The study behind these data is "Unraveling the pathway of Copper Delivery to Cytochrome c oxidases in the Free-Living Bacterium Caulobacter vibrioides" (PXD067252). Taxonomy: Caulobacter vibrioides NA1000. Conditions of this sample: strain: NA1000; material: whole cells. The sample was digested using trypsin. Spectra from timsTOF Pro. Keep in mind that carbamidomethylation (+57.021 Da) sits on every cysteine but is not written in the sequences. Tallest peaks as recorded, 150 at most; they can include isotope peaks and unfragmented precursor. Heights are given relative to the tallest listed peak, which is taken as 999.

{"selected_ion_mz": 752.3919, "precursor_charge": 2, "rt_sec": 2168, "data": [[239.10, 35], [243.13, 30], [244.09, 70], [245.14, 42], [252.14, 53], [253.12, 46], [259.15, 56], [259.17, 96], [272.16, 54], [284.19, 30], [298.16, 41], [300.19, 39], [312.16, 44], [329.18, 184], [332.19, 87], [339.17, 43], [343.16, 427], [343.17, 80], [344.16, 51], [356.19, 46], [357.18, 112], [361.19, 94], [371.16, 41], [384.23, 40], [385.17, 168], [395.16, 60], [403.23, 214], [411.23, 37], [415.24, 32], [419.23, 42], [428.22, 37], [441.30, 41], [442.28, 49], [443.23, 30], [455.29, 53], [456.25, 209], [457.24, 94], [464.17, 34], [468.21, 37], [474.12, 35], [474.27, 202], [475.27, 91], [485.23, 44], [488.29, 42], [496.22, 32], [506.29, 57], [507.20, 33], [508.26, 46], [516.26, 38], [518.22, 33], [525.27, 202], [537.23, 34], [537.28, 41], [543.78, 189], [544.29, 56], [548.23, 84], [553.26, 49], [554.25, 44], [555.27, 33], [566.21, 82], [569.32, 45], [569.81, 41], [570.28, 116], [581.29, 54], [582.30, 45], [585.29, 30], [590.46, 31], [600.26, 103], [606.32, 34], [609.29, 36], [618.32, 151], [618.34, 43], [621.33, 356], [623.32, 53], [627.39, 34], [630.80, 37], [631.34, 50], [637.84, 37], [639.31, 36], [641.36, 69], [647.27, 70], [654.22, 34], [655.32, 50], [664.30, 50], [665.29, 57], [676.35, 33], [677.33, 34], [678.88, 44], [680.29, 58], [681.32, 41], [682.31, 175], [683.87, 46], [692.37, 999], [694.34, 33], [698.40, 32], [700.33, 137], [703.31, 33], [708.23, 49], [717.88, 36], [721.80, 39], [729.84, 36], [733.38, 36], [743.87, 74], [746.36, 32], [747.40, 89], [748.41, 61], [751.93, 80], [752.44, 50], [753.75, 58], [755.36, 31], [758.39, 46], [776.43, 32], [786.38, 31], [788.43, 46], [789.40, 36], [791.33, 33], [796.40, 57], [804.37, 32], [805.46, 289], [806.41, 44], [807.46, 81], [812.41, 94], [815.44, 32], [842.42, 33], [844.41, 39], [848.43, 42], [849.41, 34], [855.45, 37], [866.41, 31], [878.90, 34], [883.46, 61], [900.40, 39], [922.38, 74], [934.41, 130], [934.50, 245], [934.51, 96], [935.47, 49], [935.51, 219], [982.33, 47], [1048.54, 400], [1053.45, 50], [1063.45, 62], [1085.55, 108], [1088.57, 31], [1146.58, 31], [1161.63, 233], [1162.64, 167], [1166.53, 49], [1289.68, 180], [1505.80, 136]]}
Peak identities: 332.19 y3 +GQK | 403.23 y4 +A | 474.27 y5 +A | 621.33 y6 +F | 692.37 y7 +A | 805.46 y8 +I | 934.50 y9 +E | 1048.54 y10 +N | 1161.63 y11 +L | 1289.68 y12 +Q | 343.16 b3 +VDQ | 456.25 b4 +L | 570.28 b5 +N | 812.41 b7 +EI | 883.46 b8 +A | 457.24 y5-NH3 | 788.43 y8-NH3 | 516.26 y10-NH3++ | 694.34 y13-NH3++ | 553.26 b5-NH3 | 681.32 b6-H2O | 682.31 b6-NH3 | 743.87 prec-NH3++ | 243.13 EI internal | 356.19 QLN internal | 357.18 DQL internal | 361.19 AFAA internal | 428.22 NEIA internal | 485.23 QLNE internal | 475.27 y5 isotope | 935.51 y9 isotope | 1162.64 y11 isotope
Plausible peptides:
- VDQLNEIAFAAGQK, 0.99
Precursor mass error: -2.4 ppm
Explained intensity: 46%
Bond coverage: 10 of 13
From protein: Polar localization protein TipN (tipN, A0A0H3C899)
Position in protein: 529-542
Species: Caulobacter vibrioides
Residues whose order the peaks leave open: V1-D2, G12-K14